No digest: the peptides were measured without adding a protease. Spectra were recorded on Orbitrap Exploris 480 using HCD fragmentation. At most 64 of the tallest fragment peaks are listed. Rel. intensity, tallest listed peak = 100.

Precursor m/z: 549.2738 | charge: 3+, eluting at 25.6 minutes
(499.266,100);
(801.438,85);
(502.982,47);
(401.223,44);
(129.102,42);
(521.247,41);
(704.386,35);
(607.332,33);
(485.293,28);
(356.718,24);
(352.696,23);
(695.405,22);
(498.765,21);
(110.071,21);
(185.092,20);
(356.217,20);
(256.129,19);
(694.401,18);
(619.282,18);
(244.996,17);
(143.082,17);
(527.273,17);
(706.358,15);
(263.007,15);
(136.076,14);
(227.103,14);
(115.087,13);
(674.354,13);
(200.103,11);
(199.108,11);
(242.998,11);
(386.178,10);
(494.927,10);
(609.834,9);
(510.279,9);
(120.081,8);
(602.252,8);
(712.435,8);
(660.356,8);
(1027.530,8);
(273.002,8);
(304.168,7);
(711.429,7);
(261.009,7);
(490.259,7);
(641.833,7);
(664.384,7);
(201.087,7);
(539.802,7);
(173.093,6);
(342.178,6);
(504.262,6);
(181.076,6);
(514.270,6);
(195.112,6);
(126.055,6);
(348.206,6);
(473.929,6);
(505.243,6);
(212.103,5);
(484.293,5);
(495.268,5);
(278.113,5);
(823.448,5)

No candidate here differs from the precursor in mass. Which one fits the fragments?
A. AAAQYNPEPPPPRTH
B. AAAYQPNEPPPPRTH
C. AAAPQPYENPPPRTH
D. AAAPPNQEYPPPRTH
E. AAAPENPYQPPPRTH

AAAQYNPEPPPPRTH, listed as A.

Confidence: almost certain, 99%
Marked peaks:
* 510.279 = y4
* 607.332 = y5
* 304.168 = y5²⁺
* 704.386 = y6
* 352.696 = y6²⁺
* 801.438 = y7
* 401.223 = y7²⁺
* 1027.530 = y9
* 514.270 = y9²⁺
* 143.082 = b2
* 342.178 = b4
* 505.243 = b5
* 619.282 = b6
* 602.252 = b6-NH3
* 115.087 = a2
* 110.071 = Imm-H
* 136.076 = Imm-Y